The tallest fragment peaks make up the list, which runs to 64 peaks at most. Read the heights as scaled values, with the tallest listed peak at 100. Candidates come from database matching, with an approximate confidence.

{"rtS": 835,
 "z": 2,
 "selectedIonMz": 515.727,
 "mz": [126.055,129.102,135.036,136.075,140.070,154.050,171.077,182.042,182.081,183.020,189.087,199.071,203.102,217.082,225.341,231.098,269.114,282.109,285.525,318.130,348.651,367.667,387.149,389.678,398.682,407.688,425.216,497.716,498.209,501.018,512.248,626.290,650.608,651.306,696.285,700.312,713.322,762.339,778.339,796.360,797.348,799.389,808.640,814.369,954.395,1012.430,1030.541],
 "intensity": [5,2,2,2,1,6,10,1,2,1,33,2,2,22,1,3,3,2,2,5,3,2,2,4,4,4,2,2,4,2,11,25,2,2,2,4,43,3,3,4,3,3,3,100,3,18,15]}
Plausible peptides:
* SETSNSRSY | 99%
Formula: C40H63N13O19
Theoretical neutral mass: 1029.4363 Da
Protein's organism: Homo sapiens
Observed mass: 1029.439 Da
Order taken from the database: S1-E2
Annotated peaks: 136.075 immonium Y; 182.081 y1; 189.087 a2; 199.071 b2-H2O; 203.102 internal-ET-CO; 217.082 b2; 231.098 internal-ET; 269.114 y2; 318.130 b3; 348.651 y6-NH3²⁺; 387.149 b4-H2O; 398.682 y7-H2O²⁺; 407.688 y7²⁺; 425.216 y3; 512.248 y4; 626.290 y5; 713.322 y6; 762.339 b7; 796.360 y7-H2O; 797.348 y7-NH3; 814.369 y7

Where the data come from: The sample was obtained from Homo sapiens. Experimental condition: material: primary tumor tissue (sigmoid colon); clinical group: colon adenocarcinoma; extract: HLA class I peptides (W6/32 immunoprecipitation). No protease was used to prepare these peptides. Instrument used: Orbitrap Ascend.